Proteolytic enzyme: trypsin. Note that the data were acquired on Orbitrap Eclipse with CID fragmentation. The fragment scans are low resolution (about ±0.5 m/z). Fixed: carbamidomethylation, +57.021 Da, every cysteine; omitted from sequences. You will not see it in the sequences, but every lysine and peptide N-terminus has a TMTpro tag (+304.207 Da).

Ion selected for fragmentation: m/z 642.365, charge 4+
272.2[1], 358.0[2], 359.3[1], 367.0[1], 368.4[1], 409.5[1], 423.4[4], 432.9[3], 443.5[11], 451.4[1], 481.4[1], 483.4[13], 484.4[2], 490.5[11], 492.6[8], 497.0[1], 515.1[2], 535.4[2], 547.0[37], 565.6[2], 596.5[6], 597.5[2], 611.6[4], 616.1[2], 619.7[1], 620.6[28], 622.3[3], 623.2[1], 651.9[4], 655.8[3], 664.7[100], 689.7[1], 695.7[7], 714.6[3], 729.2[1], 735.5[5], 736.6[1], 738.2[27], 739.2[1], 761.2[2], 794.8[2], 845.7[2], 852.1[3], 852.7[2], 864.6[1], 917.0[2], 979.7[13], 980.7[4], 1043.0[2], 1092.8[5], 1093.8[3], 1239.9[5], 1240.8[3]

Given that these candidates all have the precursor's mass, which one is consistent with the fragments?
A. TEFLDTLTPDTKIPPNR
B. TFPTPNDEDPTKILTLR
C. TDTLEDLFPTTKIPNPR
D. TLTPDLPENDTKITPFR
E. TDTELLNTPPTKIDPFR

It's C: TDTLEDLFPTTKIPNPR. b and y ions that find a matching peak: 8 for A, 3 for B, 21 for C, 2 for D and 5 for E.

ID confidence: 0.99
Peak labels: y9+++ at 443.5, y4+ at 483.4, y4+ M+1 at 484.4, b6++ at 490.5, b7++ at 547.0, y5+ at 596.5, y5+ M+1 at 597.5, b8++ at 620.6, b3+ at 622.3, b3+ M+1 at 623.2, y9++ at 664.7, b4+ at 735.5, b4+ M+1 at 736.6, y10++ at 738.2, y11++ at 794.8, y12++ at 852.1, b5+ at 864.6, b6+ at 979.7, b6+ M+1 at 980.7, b13++ at 1043.0, b7+ at 1092.8, b7+ M+1 at 1093.8, b8+ at 1239.9, b8+ M+1 at 1240.8